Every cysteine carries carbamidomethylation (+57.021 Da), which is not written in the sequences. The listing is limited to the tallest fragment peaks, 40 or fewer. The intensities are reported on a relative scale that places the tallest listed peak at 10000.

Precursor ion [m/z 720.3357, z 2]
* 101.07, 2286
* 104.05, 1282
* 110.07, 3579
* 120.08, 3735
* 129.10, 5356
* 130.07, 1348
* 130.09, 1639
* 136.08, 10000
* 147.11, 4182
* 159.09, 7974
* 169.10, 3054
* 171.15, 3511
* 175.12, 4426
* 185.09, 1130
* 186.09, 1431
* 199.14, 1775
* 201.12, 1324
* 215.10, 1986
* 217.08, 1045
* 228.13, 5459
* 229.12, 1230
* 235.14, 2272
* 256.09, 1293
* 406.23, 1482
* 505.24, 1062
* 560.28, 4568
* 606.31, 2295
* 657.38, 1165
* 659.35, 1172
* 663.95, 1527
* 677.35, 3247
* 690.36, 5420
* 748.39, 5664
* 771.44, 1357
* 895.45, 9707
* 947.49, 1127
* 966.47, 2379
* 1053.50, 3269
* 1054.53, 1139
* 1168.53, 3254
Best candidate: GDVDSAFAAAESATK (prob. 99%)
Elemental formula: C60H94N16O25
Calculated monoisotopic mass: 1438.6576 Da
Mass error: -0.5 ppm
Matched intensity: 39%
Backbone bonds with an ion: 9 of 14
Observed mass: 1438.657 Da
Residues whose order the peaks leave open: G1-V3, A10-E11, S12-T14
What each peak is:
  120.08 immonium F
  129.10 y1-H2O
  130.09 y1-NH3
  147.11 y1
  406.23 y4
  606.31 y6
  659.35 y7-H2O
  677.35 y7
  748.39 y8
  895.45 y9
  966.47 y10
  1053.50 y11
  1168.53 y12

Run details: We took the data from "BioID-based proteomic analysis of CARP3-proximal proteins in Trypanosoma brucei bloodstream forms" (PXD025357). Organism(s): Trypanosoma brucei. Digestion enzyme: trypsin. Data acquired on Q Exactive. Peaks come from MaxQuant's processed lists, in which most multiply charged fragments are given as 1+.